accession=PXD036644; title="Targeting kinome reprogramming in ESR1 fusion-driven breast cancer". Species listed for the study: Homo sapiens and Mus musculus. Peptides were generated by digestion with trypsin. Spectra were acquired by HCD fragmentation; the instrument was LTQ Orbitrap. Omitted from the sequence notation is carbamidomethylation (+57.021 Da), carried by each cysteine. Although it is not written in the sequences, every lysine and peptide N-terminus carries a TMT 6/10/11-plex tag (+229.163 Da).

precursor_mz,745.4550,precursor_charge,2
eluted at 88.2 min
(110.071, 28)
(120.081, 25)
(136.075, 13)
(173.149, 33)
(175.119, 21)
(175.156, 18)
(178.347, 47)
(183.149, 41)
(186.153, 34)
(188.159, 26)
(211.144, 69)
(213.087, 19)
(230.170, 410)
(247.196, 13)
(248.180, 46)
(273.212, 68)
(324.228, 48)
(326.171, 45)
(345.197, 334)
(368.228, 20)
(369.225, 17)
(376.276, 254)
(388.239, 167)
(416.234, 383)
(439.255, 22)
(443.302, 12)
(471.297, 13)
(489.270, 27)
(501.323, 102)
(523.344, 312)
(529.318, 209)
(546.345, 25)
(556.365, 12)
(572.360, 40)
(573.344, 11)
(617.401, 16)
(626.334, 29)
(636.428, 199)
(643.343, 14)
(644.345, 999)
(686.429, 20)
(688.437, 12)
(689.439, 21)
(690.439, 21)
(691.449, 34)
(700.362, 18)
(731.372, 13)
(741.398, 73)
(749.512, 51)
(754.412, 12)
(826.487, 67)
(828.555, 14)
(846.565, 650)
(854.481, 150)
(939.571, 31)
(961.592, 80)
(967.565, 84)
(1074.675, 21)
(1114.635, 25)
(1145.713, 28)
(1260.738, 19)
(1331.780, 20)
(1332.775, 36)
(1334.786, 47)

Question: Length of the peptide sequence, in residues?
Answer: Its length is 9 residues.

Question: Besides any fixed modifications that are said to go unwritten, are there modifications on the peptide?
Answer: Modifications to report: none.

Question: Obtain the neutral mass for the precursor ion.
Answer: Result 1488.895 Da; calc: (m/z − 1.00728) × 2.

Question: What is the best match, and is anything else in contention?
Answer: DAIDPLLFK (confident)

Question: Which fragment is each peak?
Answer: {"imm(F)": 120.08, "internal PL-CO": 183.15, "internal PL": 211.14, "internal DP": 213.09, "whole tag": 230.17, "internal PLL": 324.23, "internal IDP": 326.17, "b1": 345.20, "y1": 376.28, "a2": 388.24, "b2": 416.23, "internal IDPL": 439.26, "internal PLLF": 471.30, "a3": 501.32, "y2": 523.34, "b3": 529.32, "b4-H2O": 626.33, "y3": 636.43, "b4": 644.35, "b5": 741.40, "y4": 749.51, "a6": 826.49, "y5": 846.57, "b6": 854.48, "a7": 939.57, "y6": 961.59, "b7": 967.57, "y7": 1074.68, "b8": 1114.64, "y8": 1145.71}

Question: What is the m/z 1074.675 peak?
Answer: Assignment for m/z 1074.675: y7, i.e. the last 7 residues (IDPLLFK), charge 1+.

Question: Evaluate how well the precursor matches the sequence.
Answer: From the calculated m/z, 745.4552, an error of -0.2 ppm follows.

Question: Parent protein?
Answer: Bromodomain adjacent to zinc finger domain protein 1A (BAZ1A, Q9NRL2, Homo sapiens), residues 183 to 191.